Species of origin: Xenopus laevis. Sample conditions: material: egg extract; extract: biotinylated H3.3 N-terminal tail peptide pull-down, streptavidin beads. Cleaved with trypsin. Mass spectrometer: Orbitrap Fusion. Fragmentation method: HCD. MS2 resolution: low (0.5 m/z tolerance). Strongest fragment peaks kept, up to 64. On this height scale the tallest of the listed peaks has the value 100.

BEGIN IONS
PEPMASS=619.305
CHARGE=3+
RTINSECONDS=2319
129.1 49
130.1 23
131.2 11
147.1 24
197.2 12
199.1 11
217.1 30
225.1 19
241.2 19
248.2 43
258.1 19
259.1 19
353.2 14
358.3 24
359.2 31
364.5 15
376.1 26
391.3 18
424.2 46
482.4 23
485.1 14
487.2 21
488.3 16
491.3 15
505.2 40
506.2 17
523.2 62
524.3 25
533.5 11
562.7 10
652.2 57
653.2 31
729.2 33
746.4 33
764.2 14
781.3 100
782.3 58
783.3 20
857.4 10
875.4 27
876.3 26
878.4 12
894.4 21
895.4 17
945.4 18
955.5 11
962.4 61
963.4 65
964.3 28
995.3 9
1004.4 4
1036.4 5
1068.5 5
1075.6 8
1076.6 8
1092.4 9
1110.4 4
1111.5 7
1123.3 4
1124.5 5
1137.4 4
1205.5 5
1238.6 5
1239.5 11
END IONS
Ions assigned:
147.1	y(1) +K
248.2	y(2) +T
376.1	y(3) +Q
505.2	y(4) +E
746.4	y(6) +QL
875.4	y(7) +E
962.4	y(8) +S
1075.6	y(9) +L
225.1	b(2) +HS
353.2	b(3) +Q
424.2	b(4) +A
523.2	b(5) +V
652.2	b(6) +E
781.3	b(7) +E
391.3	b(7)^2
894.4	b(8) +L
491.3	b(9)^2 +S
1110.4	b(10) +E
1238.6	b(11) +Q
129.1	y(1)-18
487.2	y(4)-18
857.4	y(7)-18
945.4	y(8)-17
764.2	b(7)-17
963.4	b(9)-18
524.3	b(5) M+1
653.2	b(6) M+1
782.3	b(7) M+1
964.3	b(9)-18 M+1
Interpretation: HSQAVEELSEQLEQTK
Confidence: confident, 99%
Other candidates: none close
Modifications: none
Intensity explained: 65%
Bond coverage: 14 of 15
Neutral mass: 1854.893 Da
Order taken from the database: H1-S2